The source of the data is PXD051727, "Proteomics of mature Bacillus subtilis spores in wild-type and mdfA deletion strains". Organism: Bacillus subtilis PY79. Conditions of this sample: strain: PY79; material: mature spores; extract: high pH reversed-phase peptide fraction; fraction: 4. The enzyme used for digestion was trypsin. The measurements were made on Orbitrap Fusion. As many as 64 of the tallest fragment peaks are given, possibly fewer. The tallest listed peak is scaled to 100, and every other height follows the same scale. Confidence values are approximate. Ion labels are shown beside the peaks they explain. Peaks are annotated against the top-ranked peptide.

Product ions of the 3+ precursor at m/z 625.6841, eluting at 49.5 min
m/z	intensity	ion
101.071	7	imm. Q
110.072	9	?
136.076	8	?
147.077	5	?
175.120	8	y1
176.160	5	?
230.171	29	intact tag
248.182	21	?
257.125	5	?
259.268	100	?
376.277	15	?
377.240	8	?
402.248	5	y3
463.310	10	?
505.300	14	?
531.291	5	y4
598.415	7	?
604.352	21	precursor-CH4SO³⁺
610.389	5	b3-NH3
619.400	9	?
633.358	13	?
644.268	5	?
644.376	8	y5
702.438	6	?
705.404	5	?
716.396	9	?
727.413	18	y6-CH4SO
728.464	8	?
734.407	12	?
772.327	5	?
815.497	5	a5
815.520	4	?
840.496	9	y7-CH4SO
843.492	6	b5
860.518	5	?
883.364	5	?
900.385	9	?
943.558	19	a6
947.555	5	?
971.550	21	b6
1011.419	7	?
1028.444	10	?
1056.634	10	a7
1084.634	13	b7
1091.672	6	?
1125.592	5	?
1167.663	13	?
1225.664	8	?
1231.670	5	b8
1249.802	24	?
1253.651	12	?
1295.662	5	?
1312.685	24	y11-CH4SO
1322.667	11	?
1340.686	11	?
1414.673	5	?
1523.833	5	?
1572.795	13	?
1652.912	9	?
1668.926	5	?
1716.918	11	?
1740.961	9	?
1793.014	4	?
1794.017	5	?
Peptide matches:
1. [+229.1629]-RLQESQLM[+15.9949]LENLR	good
PTMs: a TMT 6/10/11-plex tag on the N-terminus and oxidation on M8
Theoretical neutral mass: 1874.0247 Da
Precursor mass error: +3.1 ppm
Bond coverage: 7 of 12
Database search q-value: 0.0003
Protein match: Alpha-galactosidase (melA, O34645)
Protein positions: 42-54